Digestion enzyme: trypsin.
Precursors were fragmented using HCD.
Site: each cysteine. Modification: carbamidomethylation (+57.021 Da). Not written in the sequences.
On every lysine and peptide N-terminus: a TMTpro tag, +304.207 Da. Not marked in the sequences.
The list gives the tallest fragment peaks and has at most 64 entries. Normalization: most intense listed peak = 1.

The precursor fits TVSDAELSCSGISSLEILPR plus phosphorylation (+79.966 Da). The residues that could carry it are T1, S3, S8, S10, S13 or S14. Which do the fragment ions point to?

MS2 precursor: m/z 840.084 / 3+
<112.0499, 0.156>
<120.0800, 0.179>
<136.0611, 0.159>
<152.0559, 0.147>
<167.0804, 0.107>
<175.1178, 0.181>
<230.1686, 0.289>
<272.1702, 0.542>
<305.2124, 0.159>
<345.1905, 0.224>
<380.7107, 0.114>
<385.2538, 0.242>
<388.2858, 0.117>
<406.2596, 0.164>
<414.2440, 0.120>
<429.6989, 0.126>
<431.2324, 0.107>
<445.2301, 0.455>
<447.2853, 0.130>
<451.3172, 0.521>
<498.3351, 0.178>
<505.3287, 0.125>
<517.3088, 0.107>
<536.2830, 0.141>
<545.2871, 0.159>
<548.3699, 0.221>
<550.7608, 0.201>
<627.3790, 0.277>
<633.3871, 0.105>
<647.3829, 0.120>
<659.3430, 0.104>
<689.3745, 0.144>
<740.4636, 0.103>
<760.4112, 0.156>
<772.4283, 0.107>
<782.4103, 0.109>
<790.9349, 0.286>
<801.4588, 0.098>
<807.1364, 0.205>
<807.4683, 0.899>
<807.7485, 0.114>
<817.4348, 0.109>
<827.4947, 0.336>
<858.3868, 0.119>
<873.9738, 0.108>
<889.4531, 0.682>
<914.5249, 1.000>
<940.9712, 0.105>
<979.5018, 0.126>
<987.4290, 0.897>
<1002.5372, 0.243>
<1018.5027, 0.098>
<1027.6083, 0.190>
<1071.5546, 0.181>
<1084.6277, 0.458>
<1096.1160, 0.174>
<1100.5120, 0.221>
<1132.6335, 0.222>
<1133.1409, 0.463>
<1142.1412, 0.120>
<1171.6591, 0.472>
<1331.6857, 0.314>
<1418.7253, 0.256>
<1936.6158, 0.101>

The site is S3, that is, TVS(ph)DAELSCSGISSLEILPR. It is S3, and not T1, that fits b1 at 406.2596 and b2 at 505.3287. The fragment evidence, b6 at 987.4290, b7 at 1100.5120 and y13 at 1418.7253, agrees with S3 but not with S8. b6 at 987.4290, y11 at 1171.6591 and y12 at 1331.6857 can be explained by S3 but not by S10.

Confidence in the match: 0.99
Ions assigned:
| m/z | ion |
|---|---|
| 175.1178 | y1 +R |
| 272.1702 | y2 +P |
| 385.2538 | y3 +L |
| 498.3351 | y4 +I |
| 627.3790 | y5 +E |
| 740.4636 | y6 +L |
| 827.4947 | y7 +S |
| 914.5249 | y8 +S |
| 1027.6083 | y9 +I |
| 1084.6277 | y10 +G |
| 1171.6591 | y11 +S |
| 1331.6857 | y12 +C |
| 1418.7253 | y13 +S |
| 406.2596 | b1 +T |
| 505.3287 | b2 +V |
| 858.3868 | b5 +S(ph)DA |
| 987.4290 | b6 +E |
| 1100.5120 | b7 +L |
| 689.3745 | b4-H3PO4 |
| 760.4112 | b5-H3PO4 |
| 889.4531 | b6-H3PO4 |
| 1002.5372 | b7-H3PO4 |
| 305.2124 | cleaved tag |